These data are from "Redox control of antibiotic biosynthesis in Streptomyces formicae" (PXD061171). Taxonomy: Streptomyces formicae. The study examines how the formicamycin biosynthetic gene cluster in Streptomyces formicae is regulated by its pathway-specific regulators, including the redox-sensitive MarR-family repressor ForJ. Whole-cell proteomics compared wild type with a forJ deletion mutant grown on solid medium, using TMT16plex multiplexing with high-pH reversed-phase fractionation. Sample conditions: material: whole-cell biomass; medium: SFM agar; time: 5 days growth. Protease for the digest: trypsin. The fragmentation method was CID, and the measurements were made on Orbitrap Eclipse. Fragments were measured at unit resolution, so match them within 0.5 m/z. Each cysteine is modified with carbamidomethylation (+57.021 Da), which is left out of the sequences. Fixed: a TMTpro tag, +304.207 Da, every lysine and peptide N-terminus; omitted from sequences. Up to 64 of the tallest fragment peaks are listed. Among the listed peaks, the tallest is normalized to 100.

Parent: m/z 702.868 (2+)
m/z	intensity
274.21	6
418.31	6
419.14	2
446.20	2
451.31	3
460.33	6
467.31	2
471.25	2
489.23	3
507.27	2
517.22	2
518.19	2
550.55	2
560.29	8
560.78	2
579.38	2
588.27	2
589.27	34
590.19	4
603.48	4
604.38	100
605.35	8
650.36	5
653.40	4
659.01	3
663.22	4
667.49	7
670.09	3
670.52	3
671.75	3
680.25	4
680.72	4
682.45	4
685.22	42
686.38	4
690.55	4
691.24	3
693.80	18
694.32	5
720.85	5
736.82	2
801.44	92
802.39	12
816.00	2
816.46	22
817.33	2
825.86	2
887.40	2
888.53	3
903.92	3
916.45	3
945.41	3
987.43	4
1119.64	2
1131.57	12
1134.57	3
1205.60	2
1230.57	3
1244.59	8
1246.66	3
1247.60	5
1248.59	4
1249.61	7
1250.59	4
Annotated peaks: y2+ +VR (274.21) | y4+ +GE (460.33) | y5+ +E (589.27) | y7+ +PD (801.44) | y8+ +D (916.45) | y9+ +A (987.43) | b1+ +L (418.31) | b3+ +AD (604.38) | b5+ +PD (816.46) | b6+ +E (945.41) | b8+ +GE (1131.57) | b9+ +V (1230.57) | b2-H2O+ (471.25) | precursor-H2O++ (693.80) | b1+ iso1 (419.14) | y5+ iso1 (590.19) | b3+ iso1 (605.35) | y7+ iso1 (802.39) | b5+ iso1 (817.33)
Peptide: LADPDEGEVR
Assignment confidence: 0.99
Modified residues: only the fixed ones
Molecular formula: C53[13C]7H98N14[15N]2O22
Theoretical neutral mass: 1403.7217 Da
Matched intensity: 64%
Bonds covered: 7 of 9
From protein: ABC transporter ATP-binding protein (KY5_2387c, A0A291Q7C7)
Residues: 393-402
Organism: Streptomyces formicae
Neutral mass: 1403.721 Da
Residues the ladder does not order: P4-D5, G7-E8